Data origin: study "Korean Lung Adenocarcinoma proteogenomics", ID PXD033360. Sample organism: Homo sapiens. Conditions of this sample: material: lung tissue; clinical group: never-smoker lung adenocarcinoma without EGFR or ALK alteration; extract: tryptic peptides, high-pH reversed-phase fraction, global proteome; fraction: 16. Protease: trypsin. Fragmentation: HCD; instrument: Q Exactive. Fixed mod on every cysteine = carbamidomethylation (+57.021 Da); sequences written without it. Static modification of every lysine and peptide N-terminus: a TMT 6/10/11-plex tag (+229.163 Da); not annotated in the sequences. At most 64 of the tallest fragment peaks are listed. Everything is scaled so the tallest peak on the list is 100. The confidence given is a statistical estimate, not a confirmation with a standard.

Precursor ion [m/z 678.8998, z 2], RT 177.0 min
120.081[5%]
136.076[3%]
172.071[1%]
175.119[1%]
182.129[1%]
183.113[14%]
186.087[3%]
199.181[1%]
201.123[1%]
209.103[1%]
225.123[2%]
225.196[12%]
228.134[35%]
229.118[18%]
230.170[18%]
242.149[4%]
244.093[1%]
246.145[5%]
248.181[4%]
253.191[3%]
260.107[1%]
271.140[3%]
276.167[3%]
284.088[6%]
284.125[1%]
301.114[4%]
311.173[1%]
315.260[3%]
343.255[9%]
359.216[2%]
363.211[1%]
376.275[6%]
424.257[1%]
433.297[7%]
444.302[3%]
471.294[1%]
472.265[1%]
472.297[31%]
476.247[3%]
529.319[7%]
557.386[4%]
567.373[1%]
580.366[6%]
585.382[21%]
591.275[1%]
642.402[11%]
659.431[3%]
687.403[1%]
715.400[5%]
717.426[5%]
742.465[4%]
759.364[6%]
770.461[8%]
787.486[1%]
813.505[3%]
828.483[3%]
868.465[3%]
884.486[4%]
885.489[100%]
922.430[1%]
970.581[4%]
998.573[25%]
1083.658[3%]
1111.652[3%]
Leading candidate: LEIGQDLIQV
Chance of being right: 99%
Modified residues: only the fixed ones | Monoisotopic mass: 1355.7863 Da | Precursor error: -0.9 ppm | Bonds covered: 8 of 9 | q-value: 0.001 | Protein: Collagen alpha-3(VI) chain (COL6A3, P12111) | Protein positions: 475-484 | Species: Homo sapiens | Observed mass: 1355.785 Da
Annotated peaks:
186.087 int(GQ)
228.134 y2-H2O
229.118 y2-NH3
230.170 intact tag
242.149 int(IQ)
244.093 int(QD)
246.145 y2
301.114 int(GQD)
315.260 a1
343.255 b1
444.302 a2
472.297 b2
557.386 a3
567.373 b3-H2O
585.382 b3
642.402 b4
715.400 y6
742.465 a5
770.461 b5
868.465 b6-NH3
885.489 b6
970.581 a7
998.573 b7
1083.658 a8
1111.652 b8